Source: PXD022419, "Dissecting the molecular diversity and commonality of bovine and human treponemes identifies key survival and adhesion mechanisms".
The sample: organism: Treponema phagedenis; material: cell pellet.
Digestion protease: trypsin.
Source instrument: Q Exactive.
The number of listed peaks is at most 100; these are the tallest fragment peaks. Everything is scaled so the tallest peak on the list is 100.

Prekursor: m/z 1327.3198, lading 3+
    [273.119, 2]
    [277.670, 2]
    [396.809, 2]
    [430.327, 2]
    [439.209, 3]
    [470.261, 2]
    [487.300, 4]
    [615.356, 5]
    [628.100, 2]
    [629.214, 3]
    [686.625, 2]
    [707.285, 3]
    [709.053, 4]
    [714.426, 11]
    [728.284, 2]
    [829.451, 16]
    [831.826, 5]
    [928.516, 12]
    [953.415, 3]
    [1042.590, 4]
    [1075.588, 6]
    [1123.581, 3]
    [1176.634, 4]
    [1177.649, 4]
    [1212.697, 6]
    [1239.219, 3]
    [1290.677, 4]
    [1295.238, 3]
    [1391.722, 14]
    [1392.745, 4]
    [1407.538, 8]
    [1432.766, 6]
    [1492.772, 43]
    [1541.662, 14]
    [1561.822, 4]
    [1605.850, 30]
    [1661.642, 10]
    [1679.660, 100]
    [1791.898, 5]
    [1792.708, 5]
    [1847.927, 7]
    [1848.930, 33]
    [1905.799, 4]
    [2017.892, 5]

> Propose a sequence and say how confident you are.
1. DDSSSHVAC(cam)ETFASNALILIGGEITTNTFVDVQQIAR [99%]

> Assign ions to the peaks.
b16 (1679.660); y13 (1492.772); y17 (1848.930); y14 (1605.850); y7 (829.451); y12 (1391.722); y8 (928.516); y6 (714.426); b16-H2O (1661.642); b13 (1407.538); y9 (1075.588); y16 (1791.898); y5 (615.356); b16-NH3^2+ (831.826); b18 (1905.799); y22-H2O^2+ (1177.649); y4 (487.300); y11 (1290.677); y10 (1176.634); b6 (629.214); b18^2+ (953.415); ASN internal (273.119); b7 (728.284)

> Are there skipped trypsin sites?
No site was missed.